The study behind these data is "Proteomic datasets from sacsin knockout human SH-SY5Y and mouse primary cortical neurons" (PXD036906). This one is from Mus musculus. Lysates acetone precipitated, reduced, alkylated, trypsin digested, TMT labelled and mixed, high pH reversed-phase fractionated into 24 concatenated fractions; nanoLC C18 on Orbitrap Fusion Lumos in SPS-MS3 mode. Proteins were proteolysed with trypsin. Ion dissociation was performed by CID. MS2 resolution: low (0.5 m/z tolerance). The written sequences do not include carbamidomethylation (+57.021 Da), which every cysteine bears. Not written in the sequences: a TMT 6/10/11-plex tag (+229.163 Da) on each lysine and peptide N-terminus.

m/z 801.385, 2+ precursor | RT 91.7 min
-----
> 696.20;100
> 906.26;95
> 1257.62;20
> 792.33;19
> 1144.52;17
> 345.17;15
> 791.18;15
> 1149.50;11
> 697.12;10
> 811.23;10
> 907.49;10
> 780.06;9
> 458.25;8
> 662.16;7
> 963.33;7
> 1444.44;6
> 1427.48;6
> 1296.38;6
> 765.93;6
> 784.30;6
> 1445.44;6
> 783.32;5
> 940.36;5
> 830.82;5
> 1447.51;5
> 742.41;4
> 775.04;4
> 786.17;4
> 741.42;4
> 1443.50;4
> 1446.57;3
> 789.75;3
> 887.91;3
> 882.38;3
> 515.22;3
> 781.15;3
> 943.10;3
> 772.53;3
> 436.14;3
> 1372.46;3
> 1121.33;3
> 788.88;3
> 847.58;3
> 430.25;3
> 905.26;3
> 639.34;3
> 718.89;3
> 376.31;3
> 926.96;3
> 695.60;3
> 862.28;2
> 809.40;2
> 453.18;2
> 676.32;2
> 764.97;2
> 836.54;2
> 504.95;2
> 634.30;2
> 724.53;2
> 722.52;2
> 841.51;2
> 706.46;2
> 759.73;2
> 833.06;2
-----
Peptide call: DIGFEDGWFMR
Estimated confidence: confident, 99%
Intensity explained: 71% | Bonds covered: 10 of 10 | Protein match: Lysosomal phospholipase A and acyltransferase (Pla2g15, Q8VEB4) | Species: Mus musculus | Neutral mass: 1600.755 Da | Order not shown by the fragments: none
Identified fragments: [(453.18, "y3 +FMR"), (639.34, "y4 +W"), (696.20, "y5 +G"), (811.23, "y6 +D"), (940.36, "y7 +E"), (1144.52, "y9 +GF"), (1257.62, "y10 +I"), (345.17, "b1 +D"), (458.25, "b2 +I"), (515.22, "b3 +G"), (662.16, "b4 +F"), (791.18, "b5 +E"), (906.26, "b6 +D"), (963.33, "b7 +G"), (1149.50, "b8 +W"), (1296.38, "b9 +F"), (1427.48, "b10 +M"), (436.14, "y3-NH3"), (430.25, "a2"), (634.30, "a4"), (792.33, "parent-H2O++"), (697.12, "y5 isotope")]